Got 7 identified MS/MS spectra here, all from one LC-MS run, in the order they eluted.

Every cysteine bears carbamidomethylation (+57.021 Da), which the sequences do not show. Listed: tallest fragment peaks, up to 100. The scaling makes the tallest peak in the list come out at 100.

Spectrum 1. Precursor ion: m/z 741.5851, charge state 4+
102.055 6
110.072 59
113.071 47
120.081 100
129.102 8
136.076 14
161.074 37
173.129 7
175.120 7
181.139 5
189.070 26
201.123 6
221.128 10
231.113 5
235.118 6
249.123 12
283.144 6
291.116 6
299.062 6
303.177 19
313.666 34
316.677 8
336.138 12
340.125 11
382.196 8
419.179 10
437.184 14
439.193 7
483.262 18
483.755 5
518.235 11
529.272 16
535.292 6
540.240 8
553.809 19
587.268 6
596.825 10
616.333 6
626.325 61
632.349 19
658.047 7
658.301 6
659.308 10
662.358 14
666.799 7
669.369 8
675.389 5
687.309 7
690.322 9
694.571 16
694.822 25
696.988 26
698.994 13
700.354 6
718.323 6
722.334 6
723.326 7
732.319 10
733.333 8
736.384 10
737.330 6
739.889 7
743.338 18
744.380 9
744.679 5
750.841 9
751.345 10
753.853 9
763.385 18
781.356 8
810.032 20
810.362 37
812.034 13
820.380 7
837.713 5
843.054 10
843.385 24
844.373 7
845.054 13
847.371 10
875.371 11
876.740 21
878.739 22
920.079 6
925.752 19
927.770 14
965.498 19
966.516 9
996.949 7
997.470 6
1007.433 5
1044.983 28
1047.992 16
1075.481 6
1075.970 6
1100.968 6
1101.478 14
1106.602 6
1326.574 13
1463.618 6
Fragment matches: 102.055 [E immonium]; 110.072 [H immonium]; 120.081 [F immonium]; 161.074 [a2]; 173.129 [internal TV-CO]; 175.120 [y1]; 189.070 [b2]; 201.123 [internal TV]; 221.128 [internal FT-CO]; 231.113 [internal FT-H2O]; 235.118 [internal HP]; 249.123 [internal FT]; 303.177 [y2]; 313.666 [y5^2]; 336.138 [b3]; 340.125 [internal SDH]; 382.196 [y6^2]; 419.179 [b4-H2O]; 437.184 [b4]; 439.193 [internal VSDH]; 518.235 [b5-H2O]; 529.272 [y4]; 626.325 [y5]; 694.571 [y24^4]; 694.822 [y24^4 iso1]; 696.988 [y18^3]; 722.334 [y12^2]; 723.326 [b13-H2O^2]; 732.319 [b13^2]; 737.330 [precursor-NH3^4]; 750.841 [y13^2]; 751.345 [y13^2 iso1]; 763.385 [y6]; 810.032 [y21^3]; 810.362 [y14-H2O^2]; 843.054 [y22^3]; 843.385 [y22^3 iso1]; 847.371 [a8]; 875.371 [b8]; 876.740 [y23^3]; 925.752 [y24^3]; 1044.983 [y18^2]; 1100.968 [b20^2]; 1101.478 [b20^2 iso1]; 1326.574 [b12]; 1463.618 [b13]
Best match: GMFTVSDHPPEQHGMFTVSDHPPEQR
Confidence in the match: secure
Not ruled out: none close
Bond coverage: 13 of 25; Measured neutral mass: 2962.311 Da

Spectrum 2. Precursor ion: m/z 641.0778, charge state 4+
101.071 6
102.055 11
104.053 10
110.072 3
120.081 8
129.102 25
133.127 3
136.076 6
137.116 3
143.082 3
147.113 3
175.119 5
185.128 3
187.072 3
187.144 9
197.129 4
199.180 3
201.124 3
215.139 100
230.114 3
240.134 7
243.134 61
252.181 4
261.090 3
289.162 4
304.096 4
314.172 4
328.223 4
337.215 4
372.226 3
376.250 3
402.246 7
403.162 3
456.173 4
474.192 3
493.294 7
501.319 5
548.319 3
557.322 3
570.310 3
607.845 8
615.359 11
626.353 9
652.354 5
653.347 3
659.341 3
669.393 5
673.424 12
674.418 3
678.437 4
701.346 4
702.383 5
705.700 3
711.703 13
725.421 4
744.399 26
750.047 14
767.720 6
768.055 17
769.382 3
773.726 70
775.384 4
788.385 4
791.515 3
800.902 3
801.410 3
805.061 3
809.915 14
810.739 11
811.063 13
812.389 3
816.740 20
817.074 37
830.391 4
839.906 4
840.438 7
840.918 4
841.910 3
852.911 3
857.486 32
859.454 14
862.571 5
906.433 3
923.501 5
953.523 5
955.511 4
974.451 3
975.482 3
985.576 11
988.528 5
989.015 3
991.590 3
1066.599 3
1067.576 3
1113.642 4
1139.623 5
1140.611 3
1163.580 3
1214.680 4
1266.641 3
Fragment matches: 101.071 [Q immonium]; 102.055 [E immonium]; 104.053 [M immonium]; 175.119 [y1]; 187.072 [internal AD]; 215.139 [a2]; 230.114 [internal TQ]; 243.134 [b2]; 289.162 [y2]; 314.172 [b3]; 402.246 [y3]; 493.294 [y8^2]; 501.319 [y4]; 548.319 [y9-H2O^2]; 557.322 [y9^2]; 607.845 [y10^2]; 615.359 [y5]; 711.703 [y19^3]; 744.399 [y6]; 750.047 [y20^3]; 773.726 [y21^3]; 800.902 [y14-H2O^2]; 801.410 [y14-NH3^2]; 809.915 [y14^2]; 816.740 [y22^3]; 817.074 [y22^3 iso1]; 852.911 [b16^2]; 857.486 [y7]; 859.454 [y15^2]; 923.501 [y16^2]; 985.576 [y8]; 1113.642 [y9]; 1214.680 [y10]
Best match: LEADGTEKVEGSMTQKLENVLNR
Confidence in the match: secure
Not ruled out: none close
Bond coverage: 17 of 22; Measured neutral mass: 2560.282 Da

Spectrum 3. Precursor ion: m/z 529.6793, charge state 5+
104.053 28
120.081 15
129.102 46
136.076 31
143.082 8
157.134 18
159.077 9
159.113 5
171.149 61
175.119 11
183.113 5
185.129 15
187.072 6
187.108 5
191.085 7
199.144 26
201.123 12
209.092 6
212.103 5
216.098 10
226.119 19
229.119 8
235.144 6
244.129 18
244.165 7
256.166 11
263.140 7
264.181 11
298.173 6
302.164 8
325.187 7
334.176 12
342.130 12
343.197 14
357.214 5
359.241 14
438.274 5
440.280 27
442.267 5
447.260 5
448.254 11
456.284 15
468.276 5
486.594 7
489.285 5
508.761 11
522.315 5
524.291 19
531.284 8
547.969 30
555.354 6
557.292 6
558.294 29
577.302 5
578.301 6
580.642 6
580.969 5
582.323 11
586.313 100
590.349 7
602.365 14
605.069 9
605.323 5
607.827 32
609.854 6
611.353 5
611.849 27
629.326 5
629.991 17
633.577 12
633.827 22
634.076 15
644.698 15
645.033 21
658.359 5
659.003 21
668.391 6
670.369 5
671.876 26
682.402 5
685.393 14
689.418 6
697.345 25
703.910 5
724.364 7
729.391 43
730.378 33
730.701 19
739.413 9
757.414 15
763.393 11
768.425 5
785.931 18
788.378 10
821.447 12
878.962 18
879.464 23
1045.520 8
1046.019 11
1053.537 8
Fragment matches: 104.053 [M immonium]; 157.134 [internal AL-CO]; 159.077 [internal DA-CO]; 171.149 [internal VV-CO]; 175.119 [y1]; 185.129 [internal AL]; 187.072 [internal DA]; 199.144 [internal VV]; 201.123 [a2]; 229.119 [b2]; 244.129 [internal DK]; 302.164 [y5^2]; 343.197 [internal DKV]; 357.214 [b3]; 359.241 [y3]; 438.274 [b4-H2O]; 442.267 [internal DKVV]; 448.254 [y11^3]; 456.284 [b4]; 486.594 [y12^3]; 508.761 [y8^2]; 524.291 [y13^3]; 547.969 [y14^3]; 555.354 [b5]; 558.294 [y9^2]; 586.313 [b16^3]; 607.827 [y10^2]; 629.326 [b17^3]; 629.991 [y16^3]; 659.003 [y17^3]; 670.369 [b6]; 671.876 [y11^2]; 697.345 [y18^3]; 724.364 [b19^3]; 729.391 [y12^2]; 757.414 [b7]; 763.393 [y20^3]; 785.931 [y13^2]; 821.447 [y14^2]; 878.962 [b16^2]; 879.464 [b16^2 iso1]; 1045.520 [y18^2]; 1046.019 [y18^2 iso1]
Best match: LDKVVDSMDALDKVVQEREDALR
Confidence in the match: secure
Not ruled out: none close
Bond coverage: 19 of 22; Measured neutral mass: 2643.360 Da

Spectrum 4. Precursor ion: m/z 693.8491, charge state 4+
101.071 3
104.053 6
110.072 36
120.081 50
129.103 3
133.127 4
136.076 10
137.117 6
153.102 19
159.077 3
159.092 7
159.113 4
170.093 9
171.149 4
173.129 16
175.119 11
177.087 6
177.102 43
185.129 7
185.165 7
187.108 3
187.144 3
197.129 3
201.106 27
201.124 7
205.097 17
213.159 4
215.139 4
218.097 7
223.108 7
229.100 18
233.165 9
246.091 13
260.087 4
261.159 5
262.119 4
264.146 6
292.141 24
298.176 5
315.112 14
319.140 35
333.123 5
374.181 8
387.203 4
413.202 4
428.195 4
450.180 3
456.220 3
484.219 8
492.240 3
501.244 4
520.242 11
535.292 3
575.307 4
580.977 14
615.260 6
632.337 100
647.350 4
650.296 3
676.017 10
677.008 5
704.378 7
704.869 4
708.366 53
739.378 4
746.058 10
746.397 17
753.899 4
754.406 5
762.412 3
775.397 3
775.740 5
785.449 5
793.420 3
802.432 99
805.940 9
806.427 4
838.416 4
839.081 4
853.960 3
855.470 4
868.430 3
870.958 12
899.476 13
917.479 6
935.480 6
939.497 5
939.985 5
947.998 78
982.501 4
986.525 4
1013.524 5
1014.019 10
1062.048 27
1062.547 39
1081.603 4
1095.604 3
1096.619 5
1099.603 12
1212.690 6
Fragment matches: 101.071 [Q immonium]; 104.053 [M immonium]; 110.072 [H immonium]; 120.081 [F immonium]; 159.113 [internal SV-CO]; 173.129 [internal SI-CO]; 175.119 [y1]; 177.102 [a2]; 187.108 [internal SV]; 187.144 [internal TL-CO]; 197.129 [internal PV]; 201.106 [internal PM-CO]; 201.124 [internal SI]; 205.097 [b2]; 215.139 [internal TL]; 218.097 [internal NM-CO]; 229.100 [internal PM]; 246.091 [internal NM]; 262.119 [internal FN]; 292.141 [internal PGH]; 298.176 [internal SIP]; 315.112 [internal NMS-H2O]; 319.140 [b3]; 333.123 [internal NMS]; 450.180 [b4]; 535.292 [y14^3]; 580.977 [y15^3]; 632.337 [y17^3]; 647.350 [y11^2]; 650.296 [b6]; 676.017 [y18^3]; 704.378 [y12^2]; 708.366 [y19^3]; 746.058 [y20^3]; 746.397 [y20^3 iso1]; 753.899 [y13^2]; 754.406 [y13^2 iso1]; 793.420 [y14-H2O^2]; 802.432 [y14^2]; 855.470 [y7-H2O]; 870.958 [y15^2]; 899.476 [y16^2]; 939.497 [y17-NH3^2]; 947.998 [y17^2]; 1013.524 [y18^2]; 1014.019 [y18^2 iso1]; 1062.048 [y19^2]; 1062.547 [y19^2 iso1]
Best match: GFNMSIPMPGHPVNFSSVTLEQARR
Confidence in the match: secure
Not ruled out: none close
Bond coverage: 14 of 24; Measured neutral mass: 2771.367 Da

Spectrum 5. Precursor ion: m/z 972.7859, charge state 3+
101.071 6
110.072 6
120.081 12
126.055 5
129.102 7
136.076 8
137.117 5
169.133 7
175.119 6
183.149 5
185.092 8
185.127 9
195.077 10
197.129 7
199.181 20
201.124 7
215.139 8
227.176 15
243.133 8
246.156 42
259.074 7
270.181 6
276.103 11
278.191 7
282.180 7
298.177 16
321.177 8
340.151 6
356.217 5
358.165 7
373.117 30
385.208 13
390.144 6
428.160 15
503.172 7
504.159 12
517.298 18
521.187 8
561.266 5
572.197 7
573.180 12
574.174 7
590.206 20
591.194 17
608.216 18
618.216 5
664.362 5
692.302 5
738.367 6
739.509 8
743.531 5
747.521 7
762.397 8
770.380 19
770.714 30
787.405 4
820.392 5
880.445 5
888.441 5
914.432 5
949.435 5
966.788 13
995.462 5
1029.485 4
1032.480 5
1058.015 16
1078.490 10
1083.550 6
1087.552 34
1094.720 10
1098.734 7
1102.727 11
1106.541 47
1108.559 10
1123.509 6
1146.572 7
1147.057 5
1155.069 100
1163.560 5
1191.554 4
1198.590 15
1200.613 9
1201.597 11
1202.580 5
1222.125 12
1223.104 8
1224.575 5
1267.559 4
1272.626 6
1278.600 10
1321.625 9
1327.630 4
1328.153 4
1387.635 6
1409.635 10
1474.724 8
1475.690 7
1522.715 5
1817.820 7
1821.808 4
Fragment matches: 101.071 [a1]; 169.133 [internal PV-CO]; 175.119 [y1]; 185.092 [internal SP]; 197.129 [internal PV]; 201.124 [internal SI]; 215.139 [internal IE-CO]; 243.133 [internal IE]; 246.156 [y2]; 259.074 [b2-NH3]; 276.103 [b2]; 373.117 [b3-NH3]; 390.144 [b3]; 503.172 [b4-H2O]; 504.159 [b4-NH3]; 521.187 [b4]; 561.266 [y5]; 590.206 [b5-H2O]; 591.194 [b5-NH3]; 608.216 [b5]; 692.302 [y6]; 820.392 [y7]; 888.441 [y16^2]; 949.435 [y8]; 966.788 [precursor-H2O^3]; 1058.015 [y20^2]; 1078.490 [y9]; 1106.541 [y21^2]; 1146.572 [y22-NH3^2]; 1155.069 [y22^2]; 1191.554 [y10]; 1198.590 [y23^2]; 1278.600 [y11]; 1409.635 [y12]; 1522.715 [y13]; 1821.808 [b18-NH3]
Best match: QM[+15.9949]NMSPPPGNAGPVIMSIEEKMEADAR
Confidence in the match: secure
Not ruled out: none close
Bond coverage: 18 of 26; Measured neutral mass: 2915.336 Da

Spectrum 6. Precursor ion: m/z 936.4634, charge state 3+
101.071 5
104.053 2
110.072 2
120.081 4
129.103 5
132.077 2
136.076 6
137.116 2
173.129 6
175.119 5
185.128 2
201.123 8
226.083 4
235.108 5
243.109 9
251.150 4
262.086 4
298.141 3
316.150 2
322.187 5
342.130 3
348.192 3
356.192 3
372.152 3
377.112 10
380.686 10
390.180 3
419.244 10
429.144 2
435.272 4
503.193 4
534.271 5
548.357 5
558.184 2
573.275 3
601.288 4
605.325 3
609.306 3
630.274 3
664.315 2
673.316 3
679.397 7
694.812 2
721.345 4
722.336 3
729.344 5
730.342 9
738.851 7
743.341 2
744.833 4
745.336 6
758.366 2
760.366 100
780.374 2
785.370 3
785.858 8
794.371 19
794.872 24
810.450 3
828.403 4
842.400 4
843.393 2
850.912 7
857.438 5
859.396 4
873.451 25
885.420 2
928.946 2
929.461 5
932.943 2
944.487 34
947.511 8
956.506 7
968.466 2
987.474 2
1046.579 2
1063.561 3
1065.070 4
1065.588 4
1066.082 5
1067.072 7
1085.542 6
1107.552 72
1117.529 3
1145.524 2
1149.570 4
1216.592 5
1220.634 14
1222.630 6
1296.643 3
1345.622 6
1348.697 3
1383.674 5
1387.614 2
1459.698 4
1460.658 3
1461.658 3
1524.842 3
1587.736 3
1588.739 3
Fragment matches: 101.071 [Q immonium]; 104.053 [M immonium]; 136.076 [Y immonium]; 173.129 [a2]; 175.119 [y1]; 185.128 [internal AI]; 201.123 [b2]; 235.108 [internal YA]; 243.109 [internal NQ]; 298.141 [b3-H2O]; 316.150 [b3]; 342.130 [internal PED]; 348.192 [internal IYA]; 356.192 [internal NQI]; 372.152 [internal ENQ]; 380.686 [y6^2]; 419.244 [y3]; 503.193 [internal MENQ]; 534.271 [y4]; 601.288 [b6]; 664.315 [b12-H2O^2]; 673.316 [b12^2]; 729.344 [b7]; 730.342 [b13^2]; 743.341 [y6-NH3]; 760.366 [y6]; 785.370 [b14-H2O^2]; 785.858 [b14-NH3^2]; 794.371 [b14^2]; 794.872 [b14^2 iso1]; 842.400 [b15-NH3^2]; 850.912 [b15^2]; 857.438 [b8]; 873.451 [y7]; 944.487 [y8]; 956.506 [b9]; 1085.542 [b10]; 1107.552 [y9]; 1216.592 [b11]; 1220.634 [y10]; 1345.622 [b12]; 1348.697 [y11]; 1587.736 [b14]; 1588.739 [b14 iso1]
Best match: VTDN[+0.9840]GLQKVEMENQIYAIPEDIMR
Confidence in the match: secure
Not ruled out: none close
Bond coverage: 18 of 23; Measured neutral mass: 2806.368 Da
Likely interfering peptide: LHALLMPPEPIIINHVISVDPNDQK, 3+, precursor 935.18. Ions: 251.150 [b2]; 322.187 [b3]; 435.272 [b4]; 548.357 [b5]; 679.397 [b6]

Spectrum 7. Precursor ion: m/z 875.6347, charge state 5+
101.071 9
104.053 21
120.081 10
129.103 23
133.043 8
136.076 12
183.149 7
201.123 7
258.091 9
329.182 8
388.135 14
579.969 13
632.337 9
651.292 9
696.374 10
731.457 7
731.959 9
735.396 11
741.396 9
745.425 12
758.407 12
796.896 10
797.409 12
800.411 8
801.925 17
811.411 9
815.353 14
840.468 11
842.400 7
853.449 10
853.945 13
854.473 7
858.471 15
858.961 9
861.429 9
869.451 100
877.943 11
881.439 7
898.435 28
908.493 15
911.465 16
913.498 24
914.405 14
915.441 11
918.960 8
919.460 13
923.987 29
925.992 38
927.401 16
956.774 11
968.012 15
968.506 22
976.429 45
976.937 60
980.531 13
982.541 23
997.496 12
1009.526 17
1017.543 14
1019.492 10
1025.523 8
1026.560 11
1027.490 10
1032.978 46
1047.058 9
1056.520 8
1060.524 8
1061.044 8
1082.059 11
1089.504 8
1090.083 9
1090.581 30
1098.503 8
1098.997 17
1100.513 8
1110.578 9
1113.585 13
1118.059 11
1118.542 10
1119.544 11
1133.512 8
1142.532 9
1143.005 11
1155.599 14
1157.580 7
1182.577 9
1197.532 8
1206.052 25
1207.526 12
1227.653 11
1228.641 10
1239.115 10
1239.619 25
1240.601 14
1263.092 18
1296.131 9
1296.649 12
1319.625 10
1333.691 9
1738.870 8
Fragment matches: 101.071 [Q immonium]; 104.053 [M immonium]; 120.081 [F immonium]; 129.103 [y1-H2O]; 133.043 [C(cam) immonium]; 329.182 [internal SQI]; 579.969 [y15^3]; 651.292 [b16^3]; 696.374 [y6]; 741.396 [internal PCIKEL]; 811.411 [y7]; 869.451 [y15^2]; 898.435 [y8]; 925.992 [y16^2]; 976.429 [b16^2]; 976.937 [b16^2 iso1]; 982.541 [y17^2]; 997.496 [y9]; 1032.978 [b17^2]; 1089.504 [b9-H2O]; 1090.083 [y19^2]; 1098.503 [b18^2]; 1098.997 [b18^2 iso1]; 1110.578 [y10]; 1133.512 [b19-NH3^2]; 1155.599 [y20^2]; 1197.532 [b20-NH3^2]; 1206.052 [b20^2]; 1239.619 [y11]; 1738.870 [b29^2]
Best match: VKEFCENLSADCRENVIMSQILPCIKELVSDANQHVK
Confidence in the match: probable
Not ruled out: none close
Bond coverage: 12 of 36; Measured neutral mass: 4373.137 Da
Likely interfering peptide: KLELSDNIISGGLEVLAEKCPNLTYLNLSGNK, 4+, precursor 876.47. Ions: 632.337 [y6]; 745.425 [y7]; 800.411 [b7]; 913.498 [b8]; 1009.526 [y9]; 1227.653 [b12]

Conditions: The origin of the sample is Homo sapiens. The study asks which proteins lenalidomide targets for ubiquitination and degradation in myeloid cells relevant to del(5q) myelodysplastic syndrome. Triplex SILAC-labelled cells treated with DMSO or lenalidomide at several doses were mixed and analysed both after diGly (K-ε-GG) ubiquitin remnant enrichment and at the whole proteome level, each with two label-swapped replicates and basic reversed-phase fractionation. Triplex SILAC-labelled cells treated with DMSO or lenalidomide; lysates digested, either anti-K-ε-GG (diGly) peptide enrichment or whole proteome; basic reversed-phase fractionation; LC-MS/MS on Q Exactive. The sample: extract: whole proteome; method: triplex SILAC (light/medium/heavy), basic reversed-phase fractionation, Q Exactive; silac mix: light DMSO, medium lenalidomide 1 uM, heavy lenalidomide 10 uM; fraction: 04. Proteins were digested with trypsin. Fragmentation mode: HCD.